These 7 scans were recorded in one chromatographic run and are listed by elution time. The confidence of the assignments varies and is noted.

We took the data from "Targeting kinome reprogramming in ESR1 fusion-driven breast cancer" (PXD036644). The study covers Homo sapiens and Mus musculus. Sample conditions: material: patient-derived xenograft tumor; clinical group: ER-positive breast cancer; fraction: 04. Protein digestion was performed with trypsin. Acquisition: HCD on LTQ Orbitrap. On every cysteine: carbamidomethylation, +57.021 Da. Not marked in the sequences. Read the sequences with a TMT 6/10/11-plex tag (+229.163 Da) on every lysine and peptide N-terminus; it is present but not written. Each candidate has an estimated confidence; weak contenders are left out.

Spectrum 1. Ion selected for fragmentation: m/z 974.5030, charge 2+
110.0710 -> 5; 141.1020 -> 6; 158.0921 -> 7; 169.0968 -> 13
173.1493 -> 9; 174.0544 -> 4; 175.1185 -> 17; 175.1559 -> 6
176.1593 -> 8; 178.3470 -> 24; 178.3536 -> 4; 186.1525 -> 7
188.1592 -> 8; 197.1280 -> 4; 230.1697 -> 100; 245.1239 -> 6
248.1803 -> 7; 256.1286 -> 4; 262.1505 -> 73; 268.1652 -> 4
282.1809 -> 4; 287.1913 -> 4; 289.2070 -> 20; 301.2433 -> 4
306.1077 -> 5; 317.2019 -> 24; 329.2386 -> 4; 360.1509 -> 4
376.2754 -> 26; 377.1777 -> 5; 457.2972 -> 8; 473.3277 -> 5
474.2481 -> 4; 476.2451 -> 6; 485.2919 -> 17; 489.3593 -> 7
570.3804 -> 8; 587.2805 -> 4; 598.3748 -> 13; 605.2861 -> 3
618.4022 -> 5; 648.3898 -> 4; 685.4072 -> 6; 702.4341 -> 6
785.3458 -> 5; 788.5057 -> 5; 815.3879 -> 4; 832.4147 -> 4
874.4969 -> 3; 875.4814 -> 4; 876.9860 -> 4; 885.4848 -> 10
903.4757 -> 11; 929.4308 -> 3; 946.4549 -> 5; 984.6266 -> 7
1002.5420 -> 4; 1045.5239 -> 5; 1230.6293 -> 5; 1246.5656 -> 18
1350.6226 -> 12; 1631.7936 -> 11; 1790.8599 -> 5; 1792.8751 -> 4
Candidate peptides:
  SPAISW(+31.99)VNNLEVDSR (prob. 90%)
Chemical formula: C81[13C]4H135N22[15N]O29; Mass error: +0.7 ppm; Order not fixed by the main ion series: P2-A3
Fragment matches: y1 +R at 175.1185, y2 +S at 262.1505, y3 +D at 377.1777, y4 +V at 476.2451, y5 +E at 605.2861, y7 +NL at 832.4147, y8 +N at 946.4549, y9 +V at 1045.5239, y11 +SW(+31.99) at 1350.6226, y14 +PAI at 1631.7936, b1 +S at 317.2019, b3 +PA at 485.2919, b4 +I at 598.3748, b5 +S at 685.4072, b6 +W(+31.99) at 903.4757, b7 +V at 1002.5420, b9 +NN at 1230.6293, y1-NH3 at 158.0921, y2-NH3 at 245.1239, y3-NH3 at 360.1509, y5-H2O at 587.2805, y7-NH3 at 815.3879, y8-NH3 at 929.4308, y10-NH3 at 1246.5656, a1 at 289.2070, a3 at 457.2972, a4 at 570.3804, a6 at 875.4814, internal PA-CO at 141.1020, internal PA at 169.0968, internal PAI at 282.1809, internal SW(+31.99) at 306.1077, tag ion at 230.1697

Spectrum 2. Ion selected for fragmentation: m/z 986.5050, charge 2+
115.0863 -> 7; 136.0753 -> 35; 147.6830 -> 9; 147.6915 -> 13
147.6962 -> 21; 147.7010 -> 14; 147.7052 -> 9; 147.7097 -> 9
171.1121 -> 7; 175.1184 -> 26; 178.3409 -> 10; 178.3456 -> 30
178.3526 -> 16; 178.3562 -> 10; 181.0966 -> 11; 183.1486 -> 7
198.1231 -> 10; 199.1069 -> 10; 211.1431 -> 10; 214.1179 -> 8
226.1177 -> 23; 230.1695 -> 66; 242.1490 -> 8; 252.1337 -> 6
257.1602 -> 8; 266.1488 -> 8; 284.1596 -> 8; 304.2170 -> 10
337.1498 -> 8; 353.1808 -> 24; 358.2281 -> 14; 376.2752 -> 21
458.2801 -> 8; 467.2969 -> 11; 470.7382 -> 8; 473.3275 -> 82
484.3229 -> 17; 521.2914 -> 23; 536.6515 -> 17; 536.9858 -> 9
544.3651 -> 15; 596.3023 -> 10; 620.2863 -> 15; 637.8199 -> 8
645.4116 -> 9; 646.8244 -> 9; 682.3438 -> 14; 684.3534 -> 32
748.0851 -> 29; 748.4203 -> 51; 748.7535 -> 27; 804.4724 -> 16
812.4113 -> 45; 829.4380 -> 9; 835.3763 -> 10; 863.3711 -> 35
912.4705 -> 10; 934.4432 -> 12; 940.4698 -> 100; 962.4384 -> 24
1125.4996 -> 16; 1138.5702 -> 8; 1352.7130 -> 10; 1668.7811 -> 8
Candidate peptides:
  GW(+31.99)DENVYYTVPLVR (prob. 40%)
  something unlisted (prob. 60%)
Fragment matches: y1 +R at 175.1184, y4 +PLV at 484.3229, y11 at 1352.7130, b3 +GW(+31.99)D at 620.2863, b5 +EN at 863.3711, b6 +V at 962.4384, b7 +Y at 1125.4996, y2-NH3 at 257.1602, y4-NH3 at 467.2969, y13-NH3 at 1668.7811, a5 at 835.3763, a6 at 934.4432, imm Y at 136.0753, tag ion at 230.1695

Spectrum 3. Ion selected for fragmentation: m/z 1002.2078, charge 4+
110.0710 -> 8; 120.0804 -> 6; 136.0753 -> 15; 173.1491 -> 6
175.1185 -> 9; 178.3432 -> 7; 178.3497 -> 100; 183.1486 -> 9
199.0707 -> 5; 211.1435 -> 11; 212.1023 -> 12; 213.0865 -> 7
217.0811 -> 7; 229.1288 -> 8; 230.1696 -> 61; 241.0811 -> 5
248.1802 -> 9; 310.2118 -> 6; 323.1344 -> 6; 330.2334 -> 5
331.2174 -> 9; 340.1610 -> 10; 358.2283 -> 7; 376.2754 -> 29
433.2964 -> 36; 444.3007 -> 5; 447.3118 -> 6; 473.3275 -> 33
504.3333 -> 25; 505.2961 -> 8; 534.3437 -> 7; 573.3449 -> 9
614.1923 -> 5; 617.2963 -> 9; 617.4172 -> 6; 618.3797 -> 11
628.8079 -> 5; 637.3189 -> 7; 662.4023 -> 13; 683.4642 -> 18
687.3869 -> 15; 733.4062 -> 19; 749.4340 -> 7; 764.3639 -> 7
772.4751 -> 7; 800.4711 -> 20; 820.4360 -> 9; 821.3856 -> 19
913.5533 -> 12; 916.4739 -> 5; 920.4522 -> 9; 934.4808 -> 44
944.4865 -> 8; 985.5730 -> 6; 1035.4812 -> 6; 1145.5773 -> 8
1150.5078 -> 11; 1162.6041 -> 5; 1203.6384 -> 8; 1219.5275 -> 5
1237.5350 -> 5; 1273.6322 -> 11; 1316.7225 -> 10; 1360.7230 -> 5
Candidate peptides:
  EEEFGVDDSYSEQGAQDSPTHLEMMESELAGK isolated at M+2 (prob. 90%)
Chemical formula: C163[13C]8H261N39[15N]2O65S2; Order not fixed by the main ion series: E1-E3, Y10-E28
Fragment matches: y1 +K at 376.2754, y2 +G at 433.2964, y3 +A at 504.3333, y4 +L at 617.4172, b3 +EEE at 617.2963, b4 +F at 764.3639, b5 +G at 821.3856, b6 +V at 920.4522, b7 +D at 1035.4812, b8 +D at 1150.5078, b9 +S at 1237.5350, b9-H2O at 1219.5275, a1 at 331.2174, imm H at 110.0710, imm F at 120.0804, imm Y at 136.0753, tag ion at 230.1696

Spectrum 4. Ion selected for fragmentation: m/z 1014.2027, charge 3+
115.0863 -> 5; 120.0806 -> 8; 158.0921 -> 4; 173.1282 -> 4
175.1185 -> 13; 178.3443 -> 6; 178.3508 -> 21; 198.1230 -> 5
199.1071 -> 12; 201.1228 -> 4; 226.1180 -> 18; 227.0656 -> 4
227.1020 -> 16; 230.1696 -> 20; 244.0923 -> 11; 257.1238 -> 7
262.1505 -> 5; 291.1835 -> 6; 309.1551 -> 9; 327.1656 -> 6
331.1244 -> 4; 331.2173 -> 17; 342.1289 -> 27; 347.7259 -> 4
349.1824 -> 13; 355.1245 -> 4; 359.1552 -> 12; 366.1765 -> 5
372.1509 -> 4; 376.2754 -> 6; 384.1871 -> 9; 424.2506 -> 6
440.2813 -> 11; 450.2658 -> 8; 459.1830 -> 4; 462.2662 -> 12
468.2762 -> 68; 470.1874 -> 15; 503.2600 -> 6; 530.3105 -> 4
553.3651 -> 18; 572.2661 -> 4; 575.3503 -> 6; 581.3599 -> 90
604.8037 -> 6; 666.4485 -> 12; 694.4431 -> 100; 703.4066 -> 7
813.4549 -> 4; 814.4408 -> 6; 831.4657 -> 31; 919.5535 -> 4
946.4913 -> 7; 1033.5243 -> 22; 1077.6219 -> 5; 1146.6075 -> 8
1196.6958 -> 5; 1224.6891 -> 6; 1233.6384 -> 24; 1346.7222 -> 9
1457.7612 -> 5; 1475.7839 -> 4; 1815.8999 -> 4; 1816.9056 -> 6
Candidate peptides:
  THLLPQTGFPEDQLSLSDQQILSSR isolated at M+1 (prob. 99%)
Chemical formula: C130[13C]4H216N35[15N]O44; Order not fixed by the main ion series: P5-Q6, T7-G8, P10-Q13
Fragment matches: y1 +R at 175.1185, y2 +S at 262.1505, y3 +S at 349.1824, y4 +L at 462.2662, y5 +I at 575.3503, y6 +Q at 703.4066, y7 +Q at 831.4657, y8 +D at 946.4913, y9 +S at 1033.5243, y10 +L at 1146.6075, y11 +S at 1233.6384, y12 +L at 1346.7222, y16 at 1815.8999, b1 +T at 331.2173, b2 +H at 468.2762, b3 +L at 581.3599, b3++ at 291.1835, b4 +L at 694.4431, b4++ at 347.7259, b6 +PQ at 919.5535, b8 +TG at 1077.6219, b9 +F at 1224.6891, y1-NH3 at 158.0921, y7-H2O at 813.4549, y7-NH3 at 814.4408, y13-NH3 at 1457.7612, b2-H2O at 450.2658, b8-H2O++ at 530.3105, a2 at 440.2813, a3 at 553.3651, a4 at 666.4485, a9 at 1196.6958, internal LS-CO at 173.1282, internal PQ-CO at 198.1230, internal PE-CO at 199.1071, internal LS at 201.1228, internal PQ at 226.1180, internal PE at 227.1020, internal DQ at 244.0923, internal QQ at 257.1238, internal PQT-H2O at 309.1551, internal PQT at 327.1656, internal SDQ at 331.1244, internal PED at 342.1289, internal DQQ at 372.1509, internal PQTG at 384.1871, internal SDQQ at 459.1830, internal PEDQ at 470.1874, imm F at 120.0806, tag ion at 230.1696, y16 iso1 at 1816.9056

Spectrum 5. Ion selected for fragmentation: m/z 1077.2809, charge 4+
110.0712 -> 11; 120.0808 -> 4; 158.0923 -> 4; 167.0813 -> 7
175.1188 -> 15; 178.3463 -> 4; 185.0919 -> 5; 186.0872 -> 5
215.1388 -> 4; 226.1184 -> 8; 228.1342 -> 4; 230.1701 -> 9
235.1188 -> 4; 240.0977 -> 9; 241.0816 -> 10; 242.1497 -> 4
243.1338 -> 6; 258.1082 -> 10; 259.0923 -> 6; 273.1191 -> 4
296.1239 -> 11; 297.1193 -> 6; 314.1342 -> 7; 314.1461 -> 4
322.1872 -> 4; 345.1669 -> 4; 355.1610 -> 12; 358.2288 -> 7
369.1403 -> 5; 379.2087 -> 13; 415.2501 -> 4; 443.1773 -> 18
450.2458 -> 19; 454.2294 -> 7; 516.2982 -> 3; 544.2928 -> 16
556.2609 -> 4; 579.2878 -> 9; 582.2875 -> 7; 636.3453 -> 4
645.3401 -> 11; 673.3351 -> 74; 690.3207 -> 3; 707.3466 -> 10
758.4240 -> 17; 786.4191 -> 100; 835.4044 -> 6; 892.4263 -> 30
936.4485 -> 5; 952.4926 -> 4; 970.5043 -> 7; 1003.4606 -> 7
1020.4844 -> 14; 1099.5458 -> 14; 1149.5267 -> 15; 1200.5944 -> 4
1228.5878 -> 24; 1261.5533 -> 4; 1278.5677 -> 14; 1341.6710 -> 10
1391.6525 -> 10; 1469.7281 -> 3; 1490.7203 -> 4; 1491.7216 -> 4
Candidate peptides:
  QGEELPSEELQESQGLLHPQEVQVLEEQGQQEAGFR isolated at M+1 (prob. 90%)
Chemical formula: C181[13C]4H291N50[15N]O67; Order not fixed by the main ion series: P6-S7, E12-Q23
Fragment matches: y1 +R at 175.1188, y2 +F at 322.1872, y3 +G at 379.2087, y4 +A at 450.2458, y5 +E at 579.2878, y6 +Q at 707.3466, y7 +Q at 835.4044, y8 +G at 892.4263, y9 +Q at 1020.4844, y10 +E at 1149.5267, y11 +E at 1278.5677, y12 +L at 1391.6525, y13 +V at 1490.7203, b1 +Q at 358.2288, b2 +G at 415.2501, b3 +E at 544.2928, b4 +E at 673.3351, b5 +L at 786.4191, b7 +PS at 970.5043, b8 +E at 1099.5458, b9 +E at 1228.5878, b10 +L at 1341.6710, b11 +Q at 1469.7281, y1-NH3 at 158.0923, y6-NH3 at 690.3207, y9-NH3 at 1003.4606, y11-NH3 at 1261.5533, b7-H2O at 952.4926, a3 at 516.2982, a4 at 645.3401, a5 at 758.4240, a9 at 1200.5944, internal PS-H2O at 167.0813, internal PS at 185.0919, internal QG at 186.0872, internal EL-CO at 215.1388, internal PQ at 226.1184, internal VQ at 228.1342, internal HP at 235.1188, internal QE-H2O at 240.0977, internal EE-H2O at 241.0816, internal LQ at 242.1497, internal EL at 243.1338, internal QE at 258.1082, internal EE at 259.0923, internal SQG at 273.1191, internal PSE-H2O at 296.1239, internal PSE at 314.1342, internal QGQ at 314.1461, internal PQE at 355.1610, internal PSEE at 443.1773, internal PQEV at 454.2294, internal PSEEL at 556.2609, internal PQEVQ at 582.2875, imm H at 110.0712, imm F at 120.0808, tag ion at 230.1701, y13 iso1 at 1491.7216

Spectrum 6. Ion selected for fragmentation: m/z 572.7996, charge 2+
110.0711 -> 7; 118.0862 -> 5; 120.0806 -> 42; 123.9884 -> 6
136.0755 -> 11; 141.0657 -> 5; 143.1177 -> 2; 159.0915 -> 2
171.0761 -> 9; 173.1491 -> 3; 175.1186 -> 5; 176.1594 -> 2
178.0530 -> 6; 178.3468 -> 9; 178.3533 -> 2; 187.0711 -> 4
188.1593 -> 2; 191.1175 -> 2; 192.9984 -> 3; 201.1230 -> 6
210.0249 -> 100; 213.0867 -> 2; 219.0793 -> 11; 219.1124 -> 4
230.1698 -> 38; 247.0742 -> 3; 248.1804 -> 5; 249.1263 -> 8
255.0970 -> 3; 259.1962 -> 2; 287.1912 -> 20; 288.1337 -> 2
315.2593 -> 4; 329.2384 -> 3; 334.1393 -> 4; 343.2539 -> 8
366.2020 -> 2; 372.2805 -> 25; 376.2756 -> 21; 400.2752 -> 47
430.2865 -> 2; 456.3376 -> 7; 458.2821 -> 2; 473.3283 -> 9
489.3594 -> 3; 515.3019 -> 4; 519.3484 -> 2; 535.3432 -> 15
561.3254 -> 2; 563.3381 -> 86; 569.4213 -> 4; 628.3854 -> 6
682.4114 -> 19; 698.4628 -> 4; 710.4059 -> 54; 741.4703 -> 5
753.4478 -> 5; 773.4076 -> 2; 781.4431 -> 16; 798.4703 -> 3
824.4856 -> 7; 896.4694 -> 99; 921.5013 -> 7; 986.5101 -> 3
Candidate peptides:
  GIYFADMV (prob. 99%)
Chemical formula: C51[13C]4H82N9[15N]O14S; Mass error: +0.8 ppm; Cleavage: one end was not made by the enzyme; Order not fixed by the main ion series: none
Fragment matches: y1 +V at 118.0862, y2 +M at 249.1263, b1 +G at 287.1912, b2 +I at 400.2752, b3 +Y at 563.3381, b4 +F at 710.4059, b5 +A at 781.4431, b6 +D at 896.4694, a1 at 259.1962, a2 at 372.2805, a3 at 535.3432, a4 at 682.4114, a5 at 753.4478, internal AD at 187.0711, internal FA-CO at 191.1175, internal DM-CO at 219.0793, internal FA at 219.1124, internal DM at 247.0742, internal FAD at 334.1393, imm F at 120.0806, imm Y at 136.0755, tag ion at 230.1698

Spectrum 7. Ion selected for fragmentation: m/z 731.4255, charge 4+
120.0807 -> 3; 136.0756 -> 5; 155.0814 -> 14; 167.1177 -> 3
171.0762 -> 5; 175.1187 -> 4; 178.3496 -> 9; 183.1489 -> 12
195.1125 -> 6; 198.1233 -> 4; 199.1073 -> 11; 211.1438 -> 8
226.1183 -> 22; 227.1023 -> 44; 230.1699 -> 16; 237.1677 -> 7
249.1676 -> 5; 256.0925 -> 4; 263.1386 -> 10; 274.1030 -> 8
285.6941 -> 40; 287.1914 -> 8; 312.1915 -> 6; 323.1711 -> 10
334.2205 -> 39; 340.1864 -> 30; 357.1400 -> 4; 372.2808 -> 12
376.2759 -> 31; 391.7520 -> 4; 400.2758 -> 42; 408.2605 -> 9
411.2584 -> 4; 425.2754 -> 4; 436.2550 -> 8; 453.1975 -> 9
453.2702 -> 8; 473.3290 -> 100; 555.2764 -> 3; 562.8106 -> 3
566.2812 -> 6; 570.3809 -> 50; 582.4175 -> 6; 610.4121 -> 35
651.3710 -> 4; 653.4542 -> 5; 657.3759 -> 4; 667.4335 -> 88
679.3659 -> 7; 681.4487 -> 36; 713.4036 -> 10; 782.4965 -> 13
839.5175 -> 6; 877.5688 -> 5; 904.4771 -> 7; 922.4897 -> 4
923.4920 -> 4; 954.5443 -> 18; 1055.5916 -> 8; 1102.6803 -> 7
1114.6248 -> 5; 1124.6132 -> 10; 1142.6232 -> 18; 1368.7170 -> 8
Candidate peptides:
  GIPLATGDTSPEPELLPGAPLPPPK (prob. 90%)
Chemical formula: C129[13C]8H222N28[15N]2O39; Mass error: +7.2 ppm; Order not fixed by the main ion series: P3-L4, P11-E12, P13-L16, P17-A19, P20-L21
Fragment matches: y1 +K at 376.2759, y2 +P at 473.3290, y2++ at 237.1677, y3 +P at 570.3809, y3++ at 285.6941, y4 +P at 667.4335, y4++ at 334.2205, y6 +PL at 877.5688, y9 +PGA at 1102.6803, b1 +G at 287.1914, b2 +I at 400.2758, b4 +PL at 610.4121, b5 +A at 681.4487, b6 +T at 782.4965, b7 +G at 839.5175, b8 +D at 954.5443, b9 +T at 1055.5916, b10 +S at 1142.6232, b12 +PE at 1368.7170, b10-H2O at 1124.6132, a2 at 372.2808, a4 at 582.4175, a5 at 653.4542, a10 at 1114.6248, internal PG at 155.0814, internal PP-CO at 167.1177, internal IP-CO at 183.1489, internal PP at 195.1125, internal PE-CO at 199.1073, internal IP at 211.1438, internal PGA at 226.1183, internal PE at 227.1023, internal TGD-H2O at 256.0925, internal TGD at 274.1030, internal PGAP at 323.1711, internal PEL at 340.1864, internal PGAPL at 436.2550, internal PEPE at 453.1975, internal PELL at 453.2702, internal PLATGD at 555.2764, internal PEPEL at 566.2812, internal PEPELL at 679.3659, tag ion at 230.1699